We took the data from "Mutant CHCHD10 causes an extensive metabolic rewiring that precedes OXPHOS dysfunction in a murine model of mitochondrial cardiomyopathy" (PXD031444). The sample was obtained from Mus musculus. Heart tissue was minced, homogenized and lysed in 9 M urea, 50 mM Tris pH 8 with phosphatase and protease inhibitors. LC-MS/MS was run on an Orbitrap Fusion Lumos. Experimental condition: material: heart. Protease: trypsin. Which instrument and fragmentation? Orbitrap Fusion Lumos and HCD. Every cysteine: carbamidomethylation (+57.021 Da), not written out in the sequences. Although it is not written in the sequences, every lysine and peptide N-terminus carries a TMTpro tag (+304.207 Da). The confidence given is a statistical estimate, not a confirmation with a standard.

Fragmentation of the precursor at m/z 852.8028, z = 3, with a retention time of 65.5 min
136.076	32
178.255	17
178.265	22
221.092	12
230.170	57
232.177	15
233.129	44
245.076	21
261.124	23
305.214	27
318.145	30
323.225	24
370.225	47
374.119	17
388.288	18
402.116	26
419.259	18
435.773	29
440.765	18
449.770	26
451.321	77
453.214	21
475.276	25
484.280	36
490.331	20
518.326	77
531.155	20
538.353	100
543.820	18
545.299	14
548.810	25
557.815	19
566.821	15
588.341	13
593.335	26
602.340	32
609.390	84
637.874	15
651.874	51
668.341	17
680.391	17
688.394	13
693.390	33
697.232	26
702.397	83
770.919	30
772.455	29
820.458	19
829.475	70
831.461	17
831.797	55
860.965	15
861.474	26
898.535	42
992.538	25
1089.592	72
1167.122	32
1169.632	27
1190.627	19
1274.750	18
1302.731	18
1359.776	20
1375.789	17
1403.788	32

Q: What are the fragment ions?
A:
m/z 451.321: y1
m/z 538.353: y2
m/z 609.390: y3
m/z 772.455: y4
m/z 829.475: y5
m/z 992.538: y6
m/z 1089.592: y7
m/z 545.299: y7++
m/z 419.259: b2
m/z 518.326: b3
m/z 688.394: b5-CH4SO
m/z 898.535: b7-CH4SO
m/z 1302.731: b11-CH4SO
m/z 1403.788: b12-CH4SO
m/z 490.331: a3
m/z 831.461: parent-CH4SO+++
m/z 318.145: int(PYG)
m/z 136.076: imm Y
m/z 305.214: whole tag

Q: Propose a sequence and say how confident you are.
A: {"GGVSM(ox)PLSFAVTPYGYASK": "90%"}

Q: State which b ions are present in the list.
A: b2 and b3.

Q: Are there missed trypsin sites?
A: There are none.

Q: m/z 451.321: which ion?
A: m/z 451.321, ion y1, the last residue (K), charge 1+.

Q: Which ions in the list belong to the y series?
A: y1, y2, y3, y4, y5, y6 and y7.